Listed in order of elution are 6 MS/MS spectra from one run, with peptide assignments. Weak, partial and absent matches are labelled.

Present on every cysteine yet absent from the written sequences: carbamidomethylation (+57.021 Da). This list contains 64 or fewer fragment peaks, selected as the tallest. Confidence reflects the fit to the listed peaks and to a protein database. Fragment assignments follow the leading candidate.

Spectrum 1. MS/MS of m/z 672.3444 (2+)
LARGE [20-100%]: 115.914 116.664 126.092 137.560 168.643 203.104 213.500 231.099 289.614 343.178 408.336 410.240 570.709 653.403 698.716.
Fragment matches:
653.403	y6
231.099	b2
203.104	a2
410.240	PAAK(ac) internal
126.092	Imm-K(ac)-NH3
Proposed peptide: TENSTSAPAAK(ac)PK - low; alternatively TENSTSAPAAKPK(ac) - very low
The fragments leave the site open.

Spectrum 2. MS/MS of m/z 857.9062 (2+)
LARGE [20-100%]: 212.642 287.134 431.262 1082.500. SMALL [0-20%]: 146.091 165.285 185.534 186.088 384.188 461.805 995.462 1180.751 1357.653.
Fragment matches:
431.262	y3
995.462	y8
1082.500	y9
1357.653	y12
287.134	b3
Proposed peptide: TGQAAGFSYTDANK(ac)NK - moderate; alternatively TGQAAGFSYTDANKNK(ac) - very low
The fragments leave the site open.
From protein: Cytochrome c, somatic (Cycs, P62897)

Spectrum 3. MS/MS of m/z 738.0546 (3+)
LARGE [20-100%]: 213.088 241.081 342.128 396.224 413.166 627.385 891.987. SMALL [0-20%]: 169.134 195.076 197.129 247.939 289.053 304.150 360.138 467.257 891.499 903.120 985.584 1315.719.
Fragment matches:
627.385	y6
985.584	y9
1315.719	y13
891.499	y18²⁺
360.138	b3
241.081	b2-H2O
342.128	b3-H2O
413.166	b4-H2O
169.134	PV-CO internal
197.129	PV internal
396.224	PVAQ internal
Proposed peptide: (ac)-SETAPVAQAASTATEKPAAAK(ac)K - low

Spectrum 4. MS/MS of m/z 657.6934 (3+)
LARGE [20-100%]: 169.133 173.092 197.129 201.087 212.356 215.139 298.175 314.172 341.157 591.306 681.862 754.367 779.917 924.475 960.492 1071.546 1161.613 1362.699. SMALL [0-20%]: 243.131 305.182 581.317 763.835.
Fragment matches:
960.492	y8
1362.699	y12
681.862	y12²⁺
779.917	y14²⁺
201.087	b2
314.172	b3
173.092	a2
298.175	PVT internal
Proposed peptide: AEIVPVTTTVLDDKGDK(ac)K - low; alternatively AEIVPVTTTVLDDK(ac)GDKK - low
The fragments leave the site open.
From protein: 3-ketoacyl-CoA thiolase A, peroxisomal (Acaa1a, Q921H8)

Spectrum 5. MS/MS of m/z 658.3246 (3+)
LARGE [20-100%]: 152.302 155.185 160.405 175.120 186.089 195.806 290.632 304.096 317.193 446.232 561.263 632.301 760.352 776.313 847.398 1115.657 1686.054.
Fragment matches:
175.120	y1
317.193	y3
446.232	y4
561.263	y5
632.301	y6
760.352	y8
847.398	y9
186.089	b2
Proposed peptide: ANLEK(ac)AQSELSGAADEAAR - high
Modifications: acetylation on K5; From protein: ATP synthase F(1) complex subunit delta, mitochondrial (Atp5f1d, Q9D3D9)

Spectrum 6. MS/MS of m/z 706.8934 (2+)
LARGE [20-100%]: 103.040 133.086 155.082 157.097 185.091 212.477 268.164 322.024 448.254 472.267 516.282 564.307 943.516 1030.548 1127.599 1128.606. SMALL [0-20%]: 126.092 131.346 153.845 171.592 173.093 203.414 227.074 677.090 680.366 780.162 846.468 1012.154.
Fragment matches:
448.254	y4
846.468	y7
943.516	y8
472.267	y8²⁺
1030.548	y9
1127.599	y10
564.307	y10²⁺
173.093	b2
155.082	b2-H2O
268.164	b3-H2O
157.097	PS-CO internal
185.091	PS internal
126.092	Imm-K(ac)-NH3
1128.606	y10 13C
Proposed peptide: ATLPSPDK(ac)LPGFK - very high
Modifications: acetylation on K8; From protein: Ubiquitin-like modifier-activating enzyme 1 (Uba1, Q02053)

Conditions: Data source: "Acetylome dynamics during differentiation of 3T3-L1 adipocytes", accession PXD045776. Taxonomy: Mus musculus. The peptides result from digestion with trypsin. These spectra were measured on Q Exactive HF.